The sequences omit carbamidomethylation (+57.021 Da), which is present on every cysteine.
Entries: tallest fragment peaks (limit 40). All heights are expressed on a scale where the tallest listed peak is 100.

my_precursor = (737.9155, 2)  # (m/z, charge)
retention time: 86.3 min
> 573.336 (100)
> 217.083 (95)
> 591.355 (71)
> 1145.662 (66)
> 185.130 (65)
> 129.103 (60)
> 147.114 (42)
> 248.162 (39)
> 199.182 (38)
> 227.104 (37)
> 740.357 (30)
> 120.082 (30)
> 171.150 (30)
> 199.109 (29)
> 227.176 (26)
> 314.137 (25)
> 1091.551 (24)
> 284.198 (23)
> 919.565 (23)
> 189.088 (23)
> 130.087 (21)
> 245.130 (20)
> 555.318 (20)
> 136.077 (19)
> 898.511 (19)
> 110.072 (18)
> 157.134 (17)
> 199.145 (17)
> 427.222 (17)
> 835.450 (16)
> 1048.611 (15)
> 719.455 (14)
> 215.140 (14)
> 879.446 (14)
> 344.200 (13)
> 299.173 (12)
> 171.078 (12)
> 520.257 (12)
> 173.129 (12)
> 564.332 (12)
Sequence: TDIPESLKPFVTK - 99%
PTMs: none | Calculated monoisotopic mass: 1473.8079 Da | Bonds covered: 8 of 12 | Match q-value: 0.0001 | Neutral mass: 1473.816 Da
Peak identities: 120.082 (immonium F); 129.103 (y1-H2O); 130.087 (y1-NH3); 147.114 (y1); 189.088 (a2); 199.109 (int PE-CO); 217.083 (b2); 227.104 (int PE); 245.130 (int PF); 248.162 (y2); 314.137 (int PES); 344.200 (int PFV); 427.222 (b4); 555.318 (int PESLK); 564.332 (y10-H2O++); 573.336 (y10++); 591.355 (y5); 719.455 (y6); 919.565 (y8); 1048.611 (y9); 1145.662 (y10)

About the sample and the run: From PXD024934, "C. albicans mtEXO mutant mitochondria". The biological source of the sample is Candida albicans. Peptides were produced with trypsin as the protease. Tandem mass spectra were obtained on LTQ Orbitrap Elite by means of HCD fragmentation.